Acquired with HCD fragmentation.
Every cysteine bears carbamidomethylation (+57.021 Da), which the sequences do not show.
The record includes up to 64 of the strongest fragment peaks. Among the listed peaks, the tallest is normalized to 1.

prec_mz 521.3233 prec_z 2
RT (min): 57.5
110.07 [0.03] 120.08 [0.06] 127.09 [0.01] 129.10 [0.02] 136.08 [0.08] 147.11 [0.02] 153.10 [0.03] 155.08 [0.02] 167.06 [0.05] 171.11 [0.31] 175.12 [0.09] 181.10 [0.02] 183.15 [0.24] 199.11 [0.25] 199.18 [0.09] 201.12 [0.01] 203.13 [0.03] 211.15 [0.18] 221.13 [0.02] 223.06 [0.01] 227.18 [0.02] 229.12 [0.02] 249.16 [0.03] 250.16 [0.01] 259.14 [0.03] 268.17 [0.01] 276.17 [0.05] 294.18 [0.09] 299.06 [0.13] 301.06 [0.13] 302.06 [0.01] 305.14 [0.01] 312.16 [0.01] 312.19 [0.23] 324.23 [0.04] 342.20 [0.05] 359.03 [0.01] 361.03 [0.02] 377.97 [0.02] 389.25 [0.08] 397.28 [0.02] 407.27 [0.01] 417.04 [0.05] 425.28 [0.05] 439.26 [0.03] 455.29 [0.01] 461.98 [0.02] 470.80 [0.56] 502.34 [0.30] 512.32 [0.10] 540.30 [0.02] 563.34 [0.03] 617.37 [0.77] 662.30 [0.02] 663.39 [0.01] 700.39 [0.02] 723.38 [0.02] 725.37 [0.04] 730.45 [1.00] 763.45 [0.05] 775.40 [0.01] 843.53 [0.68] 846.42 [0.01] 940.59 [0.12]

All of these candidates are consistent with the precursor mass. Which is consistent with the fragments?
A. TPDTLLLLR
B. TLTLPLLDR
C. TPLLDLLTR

Answer: C
Counting the matched b and y ions gives 5 for A, 3 for B and 13 for C.

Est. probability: 99%
Fragment assignments:
a2: 171.11
y1: 175.12
b2-18: 181.10
int PL-28: 183.15
b2: 199.11
int LL-28: 199.18
int LD-28: 201.12
int PL: 211.15
int LL: 227.18
int LD: 229.12
y2-17: 259.14
y2: 276.17
b3-18: 294.18
b3: 312.19
int PLL: 324.23
int LLD: 342.20
y3: 389.25
a4: 397.28
b4-18: 407.27
b4: 425.28
int PLLD: 439.26
int LLDL: 455.29
y8^2: 470.80
y4: 502.34
precursor-18^2: 512.32
b5: 540.30
y5: 617.37
y6: 730.45
y7: 843.53
y8: 940.59